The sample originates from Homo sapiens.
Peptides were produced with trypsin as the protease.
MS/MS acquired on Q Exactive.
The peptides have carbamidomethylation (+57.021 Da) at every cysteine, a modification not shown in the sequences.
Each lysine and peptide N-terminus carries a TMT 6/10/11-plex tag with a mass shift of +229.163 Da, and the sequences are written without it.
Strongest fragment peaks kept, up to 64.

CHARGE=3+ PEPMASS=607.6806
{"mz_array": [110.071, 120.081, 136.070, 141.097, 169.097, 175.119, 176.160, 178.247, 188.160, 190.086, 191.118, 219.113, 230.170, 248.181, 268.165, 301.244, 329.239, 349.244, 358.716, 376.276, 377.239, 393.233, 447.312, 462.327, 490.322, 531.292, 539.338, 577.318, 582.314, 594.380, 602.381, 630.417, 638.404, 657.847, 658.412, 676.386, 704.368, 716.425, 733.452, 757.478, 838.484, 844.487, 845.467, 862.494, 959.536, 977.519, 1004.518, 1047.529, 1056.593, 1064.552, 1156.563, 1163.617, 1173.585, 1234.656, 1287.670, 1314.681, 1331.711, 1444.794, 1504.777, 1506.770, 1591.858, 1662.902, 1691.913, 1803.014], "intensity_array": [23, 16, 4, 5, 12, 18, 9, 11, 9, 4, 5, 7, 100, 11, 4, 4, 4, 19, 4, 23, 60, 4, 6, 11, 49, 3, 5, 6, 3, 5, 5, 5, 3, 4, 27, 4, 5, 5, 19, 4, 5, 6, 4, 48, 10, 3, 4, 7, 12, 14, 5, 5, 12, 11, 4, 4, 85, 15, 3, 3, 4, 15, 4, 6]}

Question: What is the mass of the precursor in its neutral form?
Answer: The neutral mass is 1820.020 Da, from (m/z − 1.00728) × 3.

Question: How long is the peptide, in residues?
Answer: 12 residues long.

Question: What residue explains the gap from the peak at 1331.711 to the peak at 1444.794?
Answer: The difference is 113.083, which corresponds to leucine or isoleucine (L/I), residue mass 113.084.

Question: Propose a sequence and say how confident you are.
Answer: FLPAVSDENSKR
Conf.: 99%

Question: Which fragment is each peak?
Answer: 120.081 [imm(F)], 169.097 [int(PA)], 175.119 [y1], 230.170 [tag ion], 268.165 [int(PAV)], 349.244 [a1], 358.716 [y4-NH3^2], 377.239 [b1], 462.327 [a2], 490.322 [b2], 582.314 [y8^2], 602.381 [y3-NH3], 630.417 [a4], 657.847 [y10-NH3^2], 658.412 [b4], 716.425 [y4-NH3], 733.452 [y4], 757.478 [b5], 844.487 [y5-H2O], 845.467 [y5-NH3], 862.494 [y5], 959.536 [b7], 977.519 [y6], 1047.529 [y7-NH3], 1064.552 [y7], 1163.617 [y8], 1234.656 [y9], 1314.681 [y10-NH3], 1331.711 [y10], 1444.794 [y11]

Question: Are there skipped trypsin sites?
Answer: It contains 1, located after K11.

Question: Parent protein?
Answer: 28S rRNA (cytosine(4447)-C(5))-methyltransferase (NOP2, P46087), residues 31 to 42.